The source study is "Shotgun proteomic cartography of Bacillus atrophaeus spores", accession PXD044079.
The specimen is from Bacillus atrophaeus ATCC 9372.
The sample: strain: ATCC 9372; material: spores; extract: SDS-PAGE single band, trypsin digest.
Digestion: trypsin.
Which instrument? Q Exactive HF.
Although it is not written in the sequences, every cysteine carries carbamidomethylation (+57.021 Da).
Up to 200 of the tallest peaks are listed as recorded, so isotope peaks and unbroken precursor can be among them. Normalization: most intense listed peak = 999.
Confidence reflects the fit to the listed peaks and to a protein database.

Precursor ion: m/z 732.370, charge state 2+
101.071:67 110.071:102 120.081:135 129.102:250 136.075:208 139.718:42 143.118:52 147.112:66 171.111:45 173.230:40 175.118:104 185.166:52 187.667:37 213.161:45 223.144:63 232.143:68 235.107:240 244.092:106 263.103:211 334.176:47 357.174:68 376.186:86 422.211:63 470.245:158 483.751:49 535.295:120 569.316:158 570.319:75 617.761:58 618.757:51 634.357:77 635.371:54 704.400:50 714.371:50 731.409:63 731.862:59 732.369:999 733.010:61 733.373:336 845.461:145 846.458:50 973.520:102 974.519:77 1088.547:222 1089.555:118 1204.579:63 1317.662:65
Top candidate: DFIDQIYVTHGR [99%]
Formula: C66H98N18O20
Calculated monoisotopic mass: 1462.7205 Da
Cleavages seen: 8 of 11
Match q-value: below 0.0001
Source protein: 3-oxoacyl-(Acyl-carrier-protein) reductase (BATR1942_00935, A0ABM5LTX5)
Residues: 65-76
Taxon: Bacillus atrophaeus
Neutral mass: 1462.725 Da
Stretches of unproven order: D1-F2, I6-Y7, T9-H10
Peak labels: 101.071 -> Imm-Q, 110.071 -> Imm-H, 120.081 -> Imm-F, 136.075 -> Imm-Y, 175.118 -> y1, 232.143 -> y2, 235.107 -> a2, 244.092 -> int(DQ), 263.103 -> b2, 357.174 -> int(IDQ), 376.186 -> b3, 470.245 -> y4, 569.316 -> y5, 570.319 -> y5 M+1, 714.371 -> y6-H2O, 732.369 -> precursor++, 845.461 -> y7, 846.458 -> y7 M+1, 973.520 -> y8, 974.519 -> y8 M+1, 1088.547 -> y9, 1089.555 -> y9 M+1